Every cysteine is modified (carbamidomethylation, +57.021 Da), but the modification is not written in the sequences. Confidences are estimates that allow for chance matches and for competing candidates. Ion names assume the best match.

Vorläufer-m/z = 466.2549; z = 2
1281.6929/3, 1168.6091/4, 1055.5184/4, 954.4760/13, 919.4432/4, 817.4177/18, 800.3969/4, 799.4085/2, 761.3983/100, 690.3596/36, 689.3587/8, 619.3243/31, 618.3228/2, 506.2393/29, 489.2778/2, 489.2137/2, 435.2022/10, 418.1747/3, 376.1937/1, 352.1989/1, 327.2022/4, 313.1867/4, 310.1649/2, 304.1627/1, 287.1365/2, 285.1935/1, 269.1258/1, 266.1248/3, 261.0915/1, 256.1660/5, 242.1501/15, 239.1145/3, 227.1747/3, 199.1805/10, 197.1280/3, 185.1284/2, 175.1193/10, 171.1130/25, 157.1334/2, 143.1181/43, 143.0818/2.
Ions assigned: 143.0818 (int. AA), 143.1181 (a2), 157.1334 (int. AL-CO), 171.1130 (b2), 175.1193 (y1), 185.1284 (int. AL), 242.1501 (b3), 256.1660 (int. AAL), 261.0915 (int. ME), 285.1935 (a4), 287.1365 (y2-NH3), 304.1627 (y2), 310.1649 (y5^2+), 313.1867 (b4), 327.2022 (int. AALA), 418.1747 (y3-NH3), 435.2022 (y3), 489.2137 (y4-NH3), 506.2393 (y4), 619.3243 (y5), 690.3596 (y6), 761.3983 (y7)
Suggested sequence: AVAALAMER
Match confidence: almost certain
Could also be: none found
PTMs: none
Formula: C39H70N12O12S
Precursor mass error: -0.5 ppm
Matched intensity: 79%
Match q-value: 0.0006
Residues whose order the peaks leave open: A1-V2

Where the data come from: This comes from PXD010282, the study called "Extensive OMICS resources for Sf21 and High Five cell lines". Organisms in this study: Spodoptera frugiperda and Trichoplusia ni. Sample conditions: strain: High Five; material: cells; extract: tryptic peptides, high pH reversed-phase prefractionated; method: MaxQuant Andromeda peak list, HCD FTMS. The protein sample was treated with trypsin for digestion. These are deconvoluted peaks, so an ion of higher charge, the precursor included, can appear at its 1+ m/z.